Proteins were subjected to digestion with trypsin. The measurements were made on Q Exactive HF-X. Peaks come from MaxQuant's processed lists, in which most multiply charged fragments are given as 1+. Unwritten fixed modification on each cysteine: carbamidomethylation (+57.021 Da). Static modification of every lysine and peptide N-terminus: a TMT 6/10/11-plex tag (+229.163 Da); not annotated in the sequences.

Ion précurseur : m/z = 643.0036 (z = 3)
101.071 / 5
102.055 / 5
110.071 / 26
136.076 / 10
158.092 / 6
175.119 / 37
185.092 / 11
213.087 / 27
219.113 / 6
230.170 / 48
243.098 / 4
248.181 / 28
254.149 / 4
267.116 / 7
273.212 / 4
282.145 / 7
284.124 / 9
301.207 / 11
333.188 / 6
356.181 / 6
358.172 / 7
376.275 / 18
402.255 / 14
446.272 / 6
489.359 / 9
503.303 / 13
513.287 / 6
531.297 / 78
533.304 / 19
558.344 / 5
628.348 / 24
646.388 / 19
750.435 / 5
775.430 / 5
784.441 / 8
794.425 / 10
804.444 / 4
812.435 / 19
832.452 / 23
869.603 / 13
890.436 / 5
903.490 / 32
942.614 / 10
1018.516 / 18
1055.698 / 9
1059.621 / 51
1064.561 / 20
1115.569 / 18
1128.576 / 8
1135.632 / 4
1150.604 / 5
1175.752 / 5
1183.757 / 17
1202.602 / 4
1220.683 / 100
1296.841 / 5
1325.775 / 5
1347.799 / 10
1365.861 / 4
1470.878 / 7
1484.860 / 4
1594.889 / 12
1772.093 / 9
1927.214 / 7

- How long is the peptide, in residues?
  Number of residues: 17.

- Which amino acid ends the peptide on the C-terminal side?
  Arginine, written R.

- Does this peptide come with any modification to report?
  No, nothing to report.

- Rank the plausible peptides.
  #1 ATEPPSPDAGELSLASR	high, 99%

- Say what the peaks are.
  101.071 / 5 [none]
102.055 / 5 [imm E]
110.071 / 26 [none]
136.076 / 10 [none]
158.092 / 6 [y1-NH3]
175.119 / 37 [y1]
185.092 / 11 [none]
213.087 / 27 [none]
219.113 / 6 [none]
230.170 / 48 [cleaved tag]
243.098 / 4 [none]
248.181 / 28 [none]
254.149 / 4 [none]
267.116 / 7 [none]
273.212 / 4 [a1]
282.145 / 7 [int. PPS]
284.124 / 9 [int. PDA]
301.207 / 11 [b1]
333.188 / 6 [y3]
356.181 / 6 [none]
358.172 / 7 [none]
376.275 / 18 [none]
402.255 / 14 [b2]
446.272 / 6 [y4]
489.359 / 9 [none]
503.303 / 13 [a3]
513.287 / 6 [b3-H2O]
531.297 / 78 [b3]
533.304 / 19 [y5]
558.344 / 5 [none]
628.348 / 24 [b4]
646.388 / 19 [y6]
750.435 / 5 [none]
775.430 / 5 [y7]
784.441 / 8 [a6]
794.425 / 10 [b6-H2O]
804.444 / 4 [none]
812.435 / 19 [b6]
832.452 / 23 [y8]
869.603 / 13 [none]
890.436 / 5 [none]
903.490 / 32 [y9]
942.614 / 10 [none]
1018.516 / 18 [y10]
1055.698 / 9 [none]
1059.621 / 51 [none]
1064.561 / 20 [none]
1115.569 / 18 [y11]
1128.576 / 8 [none]
1135.632 / 4 [none]
1150.604 / 5 [none]
1175.752 / 5 [none]
1183.757 / 17 [none]
1202.602 / 4 [y12]
1220.683 / 100 [none]
1296.841 / 5 [none]
1325.775 / 5 [none]
1347.799 / 10 [none]
1365.861 / 4 [none]
1470.878 / 7 [none]
1484.860 / 4 [none]
1594.889 / 12 [none]
1772.093 / 9 [none]
1927.214 / 7 [none]

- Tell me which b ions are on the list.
  b1, b2, b3, b4 and b6.

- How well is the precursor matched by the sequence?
  Calculated m/z: 643.0039; error: -0.4 ppm.

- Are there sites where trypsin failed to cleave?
  No missed cleavages.